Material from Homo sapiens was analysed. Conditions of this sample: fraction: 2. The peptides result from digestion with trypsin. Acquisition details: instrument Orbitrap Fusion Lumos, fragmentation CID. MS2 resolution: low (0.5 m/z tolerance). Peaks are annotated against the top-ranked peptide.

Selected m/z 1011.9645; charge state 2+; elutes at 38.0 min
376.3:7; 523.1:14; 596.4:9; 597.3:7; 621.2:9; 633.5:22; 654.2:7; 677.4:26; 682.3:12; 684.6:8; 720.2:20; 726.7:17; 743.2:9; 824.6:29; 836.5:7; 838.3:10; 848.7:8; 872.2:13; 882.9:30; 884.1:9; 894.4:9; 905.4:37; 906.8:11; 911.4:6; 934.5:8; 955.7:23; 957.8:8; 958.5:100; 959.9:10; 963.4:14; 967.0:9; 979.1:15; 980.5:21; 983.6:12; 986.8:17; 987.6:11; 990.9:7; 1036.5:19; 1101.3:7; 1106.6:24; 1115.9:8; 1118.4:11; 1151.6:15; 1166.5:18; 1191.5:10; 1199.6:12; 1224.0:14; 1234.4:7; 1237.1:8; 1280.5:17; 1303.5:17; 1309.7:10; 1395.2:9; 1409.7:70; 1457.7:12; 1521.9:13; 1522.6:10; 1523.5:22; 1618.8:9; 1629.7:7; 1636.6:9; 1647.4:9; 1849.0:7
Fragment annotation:
mz,ion
376.3,y1
596.4,b6-H2O
633.5,y3
720.2,y4
743.2,b7
872.2,b8
882.9,y13++
905.4,y6
911.4,y14++
1036.5,y7
1101.3,b10-NH3
1118.4,b10
1151.6,y8
1280.5,y9
1303.5,b12
1409.7,y10
1522.6,y11
1629.7,b15-H2O
1636.6,y12
1647.4,b15
Potential peptides:
#1 NSGQNLEEDMGQSEQK(tmt) | 0.99
Modified residues: a TMT 6/10/11-plex tag on K16
Precursor error: -0.9 ppm
Backbone bonds with an ion: 12 of 15
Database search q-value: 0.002
Measured neutral mass: 2021.914 Da
Order not shown by the fragments: N1-S2, G11-Q12, E14-Q15